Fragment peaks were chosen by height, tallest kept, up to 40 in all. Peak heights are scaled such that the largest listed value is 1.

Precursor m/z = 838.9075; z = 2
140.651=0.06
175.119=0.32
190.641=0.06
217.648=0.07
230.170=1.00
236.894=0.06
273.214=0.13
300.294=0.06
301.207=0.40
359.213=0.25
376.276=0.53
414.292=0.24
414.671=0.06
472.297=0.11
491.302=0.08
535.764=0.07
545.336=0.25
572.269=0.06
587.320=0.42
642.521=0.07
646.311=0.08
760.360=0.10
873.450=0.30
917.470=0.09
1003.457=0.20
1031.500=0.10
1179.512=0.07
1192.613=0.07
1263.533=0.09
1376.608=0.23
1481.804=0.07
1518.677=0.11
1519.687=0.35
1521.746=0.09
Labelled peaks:
175.119	y1 +R
646.311	y5
760.360	y6 +N
1003.457	y9 +GGE
1263.533	y11 +ME
1376.608	y12 +L
301.207	b1 +[TMT6plex]-A
414.292	b2 +L
545.336	b3 +M
917.470	b7
1031.500	b8 +N
572.269	y4-17
273.214	a1
230.170	tag ion
Best match: [TMT6plex]-ALMEGGENGPWMR
Certainty: firm, 99%
Runners-up: none
Modified residues: a TMT 6/10/11-plex tag on the N-terminus | Elemental formula: C69[13C]4H114N19[15N]O21S2 | Share of listed intensity explained: 53% | From protein: Acyl-CoA dehydrogenase family member 10 (ACAD10, Q6JQN1) | Organism: Homo sapiens | Order taken from the database: G5-E7, G9-M12

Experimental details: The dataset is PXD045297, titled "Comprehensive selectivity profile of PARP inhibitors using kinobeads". This sample is of Homo sapiens origin. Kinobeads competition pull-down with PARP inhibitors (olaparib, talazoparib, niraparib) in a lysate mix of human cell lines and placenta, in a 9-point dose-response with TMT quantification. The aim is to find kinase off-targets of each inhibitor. Digest: trypsin.